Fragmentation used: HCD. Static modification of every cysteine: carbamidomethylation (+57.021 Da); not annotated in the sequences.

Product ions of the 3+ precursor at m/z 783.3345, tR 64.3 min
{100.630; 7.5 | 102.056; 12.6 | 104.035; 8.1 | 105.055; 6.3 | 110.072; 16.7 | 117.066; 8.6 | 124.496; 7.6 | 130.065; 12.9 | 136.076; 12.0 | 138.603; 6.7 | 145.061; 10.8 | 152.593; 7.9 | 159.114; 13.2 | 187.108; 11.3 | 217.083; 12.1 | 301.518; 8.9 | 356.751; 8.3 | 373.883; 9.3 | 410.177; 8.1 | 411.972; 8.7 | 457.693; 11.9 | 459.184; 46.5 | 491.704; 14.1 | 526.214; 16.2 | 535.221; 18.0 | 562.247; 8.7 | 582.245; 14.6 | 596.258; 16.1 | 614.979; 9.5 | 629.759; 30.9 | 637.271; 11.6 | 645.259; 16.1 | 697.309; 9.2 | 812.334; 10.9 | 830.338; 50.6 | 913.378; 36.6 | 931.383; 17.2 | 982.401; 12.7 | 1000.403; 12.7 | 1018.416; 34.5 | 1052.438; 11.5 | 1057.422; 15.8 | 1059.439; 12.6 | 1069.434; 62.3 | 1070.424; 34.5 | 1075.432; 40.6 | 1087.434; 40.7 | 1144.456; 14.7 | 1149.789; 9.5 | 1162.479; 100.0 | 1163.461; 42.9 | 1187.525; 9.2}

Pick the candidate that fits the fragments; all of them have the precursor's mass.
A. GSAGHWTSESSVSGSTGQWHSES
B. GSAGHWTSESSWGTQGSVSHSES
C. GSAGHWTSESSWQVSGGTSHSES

A, peptide GSAGHWTSESSVSGSTGQWHSES. Number of matched b and y ions: 15 for A, 9 for B and 9 for C.

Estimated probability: 99%
Labelled peaks:
y(4)	459.184
y(5) +W	645.259
y(7) +GQ	830.338
y(8) +T	931.383
y(9) +S	1018.416
y(10) +G	1075.432
y(11) +S	1162.479
b(2) +GS	145.061
b(5) +AGH	410.177
b(6) +W	596.258
b(7) +T	697.309
b(9) +SE	913.378
b(10) +S	1000.403
b(11) +S	1087.434
b(13)(2+) +VS	637.271
y(2)-18	217.083
y(7)-18	812.334
y(10)-18	1057.422
y(11)-18	1144.456
b(10)-18	982.401
b(10)-18(2+)	491.704
b(11)-18	1069.434
b(11)-18(2+)	535.221
a(2)	117.066
a(11)	1059.439
int(SV-28)	159.114
int(SV)	187.108
imm(E)	102.056
imm(H)	110.072